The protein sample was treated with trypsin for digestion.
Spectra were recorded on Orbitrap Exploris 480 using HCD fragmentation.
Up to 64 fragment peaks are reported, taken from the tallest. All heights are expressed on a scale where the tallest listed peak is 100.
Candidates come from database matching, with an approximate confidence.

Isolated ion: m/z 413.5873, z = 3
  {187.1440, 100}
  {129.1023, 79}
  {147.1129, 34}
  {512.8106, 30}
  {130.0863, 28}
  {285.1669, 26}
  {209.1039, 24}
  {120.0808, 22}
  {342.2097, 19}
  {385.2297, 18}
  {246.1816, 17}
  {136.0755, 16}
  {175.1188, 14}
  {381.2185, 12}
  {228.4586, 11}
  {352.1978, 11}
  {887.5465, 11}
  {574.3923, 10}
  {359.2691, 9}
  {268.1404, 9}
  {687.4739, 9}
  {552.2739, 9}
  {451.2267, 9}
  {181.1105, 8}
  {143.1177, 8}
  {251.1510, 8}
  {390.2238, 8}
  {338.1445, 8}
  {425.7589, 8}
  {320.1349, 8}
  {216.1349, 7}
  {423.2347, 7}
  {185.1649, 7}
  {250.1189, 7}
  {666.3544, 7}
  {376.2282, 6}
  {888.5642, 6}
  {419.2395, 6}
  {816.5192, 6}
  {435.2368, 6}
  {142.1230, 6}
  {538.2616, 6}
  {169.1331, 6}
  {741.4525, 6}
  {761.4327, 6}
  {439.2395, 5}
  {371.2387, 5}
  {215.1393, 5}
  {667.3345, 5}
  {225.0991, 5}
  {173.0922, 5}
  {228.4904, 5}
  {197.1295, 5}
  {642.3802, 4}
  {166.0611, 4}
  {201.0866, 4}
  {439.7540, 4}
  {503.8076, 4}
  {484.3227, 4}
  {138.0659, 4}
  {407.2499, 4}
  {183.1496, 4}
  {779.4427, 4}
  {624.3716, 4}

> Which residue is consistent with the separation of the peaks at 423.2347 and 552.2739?
The match is glutamate (E): gap 129.0392, residue mass 129.0426.

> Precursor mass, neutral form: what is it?
(m/z − 1.00728) × 3 = 1237.740 Da.

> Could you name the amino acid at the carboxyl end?
That is lysine (K).

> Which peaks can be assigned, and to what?
a2 = 187.1440 | y1-H2O = 129.1023 | y1 = 147.1129 | y9++ = 512.8106 | y1-NH3 = 130.0863 | y9+++ = 342.2097 | y2 = 246.1816 | b3 = 352.1978 | y5 = 574.3923 | y3 = 359.2691 | y6 = 687.4739 | b5 = 552.2739 | IHAE internal = 451.2267 | HAE internal = 338.1445 | HAE-H2O internal = 320.1349 | b4 = 423.2347 | y7 = 816.5192 | b2 = 215.1393 | b2-H2O = 197.1295 | y9-H2O++ = 503.8076

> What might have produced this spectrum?
TIHAELSKLVK (0.99)